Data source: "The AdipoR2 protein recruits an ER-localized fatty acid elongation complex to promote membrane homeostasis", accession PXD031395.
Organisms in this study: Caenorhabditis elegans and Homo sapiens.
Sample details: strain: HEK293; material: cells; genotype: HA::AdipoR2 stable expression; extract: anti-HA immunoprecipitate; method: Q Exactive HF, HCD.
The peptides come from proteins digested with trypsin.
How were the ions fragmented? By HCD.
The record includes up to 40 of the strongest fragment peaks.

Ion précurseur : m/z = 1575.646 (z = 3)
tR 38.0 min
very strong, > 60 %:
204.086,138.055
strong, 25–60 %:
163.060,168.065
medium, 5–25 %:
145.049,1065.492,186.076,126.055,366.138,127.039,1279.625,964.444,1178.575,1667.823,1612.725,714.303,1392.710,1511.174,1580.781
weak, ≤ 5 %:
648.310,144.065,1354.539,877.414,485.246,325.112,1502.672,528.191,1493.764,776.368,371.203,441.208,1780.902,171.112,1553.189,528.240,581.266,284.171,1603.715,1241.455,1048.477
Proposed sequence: TPQNSADC[Methylthio]TYN[Glycan:HexNAc2Hex8]LSSTLTLTSTQYNSHK isolated at M+1
Estimated confidence: 0.90
Lower-ranked matches: none found
Modifications: methylthio (MMTS) blocking on C8 and an N-glycan of composition HexNAc2Hex8 on N11; Formula: C189H303N37O98S2; Theoretical neutral mass: 4722.9305 Da; Share of listed intensity explained: 78%; Cleavages seen: 18 of 26; Neutral mass: 4723.916 Da (M+1 peak); Order not shown by the fragments: T1-N4, A6-D7, C8-N11, H26-K27
Assignments: {"284.171": "y2", "371.203": "y3", "485.246": "y4", "648.310": "y5", "776.368": "y6", "877.414": "y7", "964.444": "y8", "1065.492": "y9", "1178.575": "y10", "1279.625": "y11", "1392.710": "y12", "1493.764": "y13", "1580.781": "y14", "1667.823": "y15", "1780.902": "y16", "441.208": "b4", "528.240": "b5", "714.303": "b7", "1241.455": "b11", "1354.539": "b12", "581.266": "b6-H2O", "171.112": "a2", "138.055": "ox HexNAc fragment", "144.065": "ox HexNAc fragment", "168.065": "ox HexNAc-2H2O", "186.076": "ox HexNAc-H2O", "204.086": "ox HexNAc", "366.138": "ox HexHexNAc", "528.191": "ox Hex2HexNAc", "1511.174": "Y0²⁺", "1612.725": "Y1²⁺"}